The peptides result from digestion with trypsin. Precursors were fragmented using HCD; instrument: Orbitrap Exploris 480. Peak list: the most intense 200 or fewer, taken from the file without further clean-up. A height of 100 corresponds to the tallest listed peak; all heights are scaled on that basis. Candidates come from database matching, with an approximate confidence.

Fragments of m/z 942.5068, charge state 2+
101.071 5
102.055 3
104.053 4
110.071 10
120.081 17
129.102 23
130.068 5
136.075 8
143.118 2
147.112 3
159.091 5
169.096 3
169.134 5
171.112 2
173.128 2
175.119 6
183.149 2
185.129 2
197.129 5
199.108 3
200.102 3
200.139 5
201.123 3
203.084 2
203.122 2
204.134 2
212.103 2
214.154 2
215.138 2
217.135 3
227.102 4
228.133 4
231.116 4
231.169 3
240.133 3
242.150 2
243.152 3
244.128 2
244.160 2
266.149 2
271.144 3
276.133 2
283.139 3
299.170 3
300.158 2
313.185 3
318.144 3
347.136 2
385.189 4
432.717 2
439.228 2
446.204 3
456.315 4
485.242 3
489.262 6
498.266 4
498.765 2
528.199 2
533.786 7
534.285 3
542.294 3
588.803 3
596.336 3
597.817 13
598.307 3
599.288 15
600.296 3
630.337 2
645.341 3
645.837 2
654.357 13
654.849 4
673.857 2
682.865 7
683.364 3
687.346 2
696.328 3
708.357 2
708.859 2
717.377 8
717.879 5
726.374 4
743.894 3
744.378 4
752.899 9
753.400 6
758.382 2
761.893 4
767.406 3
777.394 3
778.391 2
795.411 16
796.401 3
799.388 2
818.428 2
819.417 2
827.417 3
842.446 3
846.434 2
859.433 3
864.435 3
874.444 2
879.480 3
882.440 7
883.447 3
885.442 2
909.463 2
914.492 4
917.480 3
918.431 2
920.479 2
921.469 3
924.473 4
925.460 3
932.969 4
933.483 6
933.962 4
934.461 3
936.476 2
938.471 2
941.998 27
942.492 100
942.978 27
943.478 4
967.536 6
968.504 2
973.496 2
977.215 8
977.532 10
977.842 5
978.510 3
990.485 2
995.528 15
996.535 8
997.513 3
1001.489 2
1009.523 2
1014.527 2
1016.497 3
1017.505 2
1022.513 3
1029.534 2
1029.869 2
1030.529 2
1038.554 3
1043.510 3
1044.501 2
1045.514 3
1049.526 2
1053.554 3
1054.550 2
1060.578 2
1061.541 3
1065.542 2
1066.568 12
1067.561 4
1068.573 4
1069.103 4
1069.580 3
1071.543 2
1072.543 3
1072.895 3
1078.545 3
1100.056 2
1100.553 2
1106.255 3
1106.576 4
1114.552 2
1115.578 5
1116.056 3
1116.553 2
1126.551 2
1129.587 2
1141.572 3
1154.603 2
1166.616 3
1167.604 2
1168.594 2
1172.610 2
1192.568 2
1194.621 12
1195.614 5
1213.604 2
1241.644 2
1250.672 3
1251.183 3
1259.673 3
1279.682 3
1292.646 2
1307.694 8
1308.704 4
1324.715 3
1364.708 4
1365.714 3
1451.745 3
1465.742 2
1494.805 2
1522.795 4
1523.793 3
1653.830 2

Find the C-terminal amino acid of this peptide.
Residue: leucine or isoleucine (L/I).

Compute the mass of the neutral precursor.
First m/z − 1.00728, then × 2: 1882.999 Da.

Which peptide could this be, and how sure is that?
ERQANPVSIAQLGSAMVL [99%]

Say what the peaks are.
mz,ion
231.169,y2
818.428,y8
485.242,b4
599.288,b5
696.328,b6
795.411,b7
882.440,b8
995.528,b9
498.266,b9^2
1066.568,b10
533.786,b10^2
1194.621,b11
597.817,b11^2
1307.694,b12
654.357,b12^2
1364.708,b13
682.865,b13^2
1451.745,b14
726.374,b14^2
1522.795,b15
761.893,b15^2
1653.830,b16
827.417,b16^2
777.394,b7-H2O
864.435,b8-H2O
977.532,b9-H2O
978.510,b9-NH3
489.262,b9-H2O^2
1049.526,b10-NH3
588.803,b11-H2O^2
645.341,b12-H2O^2
673.857,b13-H2O^2
717.377,b14-H2O^2
752.899,b15-H2O^2
102.055,a1
967.536,a9
1494.805,a15
933.483,parent-H2O^2
143.118,internal LG-CO
169.134,internal PV-CO
171.112,internal LG
173.128,internal SI-CO
185.129,internal IA
197.129,internal PV
200.102,internal QA
201.123,internal SI
203.084,internal AM
203.122,internal MV-CO
212.103,internal NP
214.154,internal QL-CO
231.116,internal MV
242.150,internal QL
283.139,internal ANP
299.170,internal QLG
313.185,internal IAQ
347.136,internal GSAM
596.336,internal PVSIAQ
101.071,immonium Q
104.053,immonium M
498.765,b9^2 isotope
534.285,b10^2 isotope
600.296,b5 isotope
645.837,b12-H2O^2 isotope
683.364,b13^2 isotope
717.879,b14-H2O^2 isotope
753.400,b15-H2O^2 isotope
778.391,b7-H2O isotope
883.447,b8 isotope
996.535,b9 isotope
1195.614,b11 isotope
1308.704,b12 isotope
1365.714,b13 isotope
1523.793,b15 isotope

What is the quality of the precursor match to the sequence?
+3.0 ppm, based on a calculated m/z of 942.5040.

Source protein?
Beta-lactamase domain protein (Amuc_0238, B2UMD2), residues 451 to 468.